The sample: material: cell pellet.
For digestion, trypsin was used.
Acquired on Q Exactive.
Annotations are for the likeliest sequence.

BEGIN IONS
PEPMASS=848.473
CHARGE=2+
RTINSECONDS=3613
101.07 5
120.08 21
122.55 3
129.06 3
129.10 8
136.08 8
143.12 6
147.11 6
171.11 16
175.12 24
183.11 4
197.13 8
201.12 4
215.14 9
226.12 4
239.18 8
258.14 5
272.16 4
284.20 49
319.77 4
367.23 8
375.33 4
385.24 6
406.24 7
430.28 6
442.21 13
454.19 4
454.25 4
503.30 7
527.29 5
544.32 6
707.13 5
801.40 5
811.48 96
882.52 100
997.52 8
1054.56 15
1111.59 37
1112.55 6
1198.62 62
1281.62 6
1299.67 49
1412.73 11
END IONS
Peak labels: 175.12 (y1 +R); 430.28 (y4 +AAI); 544.32 (y5 +N); 811.48 (y8 +PGL); 882.52 (y9 +A); 1054.56 (y11 +GD); 1111.59 (y12 +G); 1198.62 (y13 +S); 1299.67 (y14 +T); 1412.73 (y15 +L); 171.11 (b2 +LG); 284.20 (b3 +I); 527.29 (y5-NH3); 143.12 (a2); 197.13 (LT-H2O internal); 215.14 (LT internal); 226.12 (APG internal); 385.24 (GILT internal)
Call: LGILTSGGDAPGLNAAIR - almost certain
Mods: none
Formula: C73H126N22O24
Calculated monoisotopic mass: 1694.9315 Da
Explained intensity: 76%
Cleavages seen: 11 of 17
Precursor neutral mass: 1694.931 Da
Order not shown by the fragments: L1-G2, G8-D9, P11-L13, A15-I17